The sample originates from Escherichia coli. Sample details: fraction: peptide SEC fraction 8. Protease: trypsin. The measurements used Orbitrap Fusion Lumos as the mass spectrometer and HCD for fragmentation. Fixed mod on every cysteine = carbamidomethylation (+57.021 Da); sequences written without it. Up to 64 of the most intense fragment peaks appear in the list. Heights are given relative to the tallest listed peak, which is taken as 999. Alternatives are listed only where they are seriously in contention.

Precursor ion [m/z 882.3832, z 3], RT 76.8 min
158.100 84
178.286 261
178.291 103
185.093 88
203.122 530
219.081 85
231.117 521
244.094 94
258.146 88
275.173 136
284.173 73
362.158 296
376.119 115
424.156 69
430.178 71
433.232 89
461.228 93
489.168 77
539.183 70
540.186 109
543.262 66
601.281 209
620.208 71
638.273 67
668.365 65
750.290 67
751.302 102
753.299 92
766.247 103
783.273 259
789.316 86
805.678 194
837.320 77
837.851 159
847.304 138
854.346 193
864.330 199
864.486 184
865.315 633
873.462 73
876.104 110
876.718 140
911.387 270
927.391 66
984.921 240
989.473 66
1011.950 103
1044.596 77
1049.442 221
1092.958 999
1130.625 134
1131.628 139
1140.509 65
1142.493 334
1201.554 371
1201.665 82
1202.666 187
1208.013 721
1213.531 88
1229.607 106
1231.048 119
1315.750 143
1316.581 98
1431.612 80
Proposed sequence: MVMVSEFFNEDDPDFDHSLDQK - 99%
Bonds covered: 12 of 21 | Source protein: Spermidine/putrescine import ATP-binding protein PotA (potA, P69876) | Protein positions: 338-359 | Protein's organism: Escherichia coli | Precursor neutral mass: 2644.128 Da | Residues the ladder does not order: M1-V2, N9-E10, P13-D14, F15-D20, Q21-K22
Assignments: 203.122 a2; 231.117 b2; 244.094 internal NE; 258.146 y2-NH3; 275.173 y2; 362.158 b3; 433.232 a4; 461.228 b4; 601.281 y10(2+); 805.678 y20(3+); 837.851 y14(2+); 911.387 y15(2+); 984.921 y16(2+); 989.473 y8; 1049.442 y17(2+); 1092.958 y18(2+); 1142.493 y19(2+); 1201.554 y10; 1208.013 y20(2+); 1316.581 y11; 1431.612 y12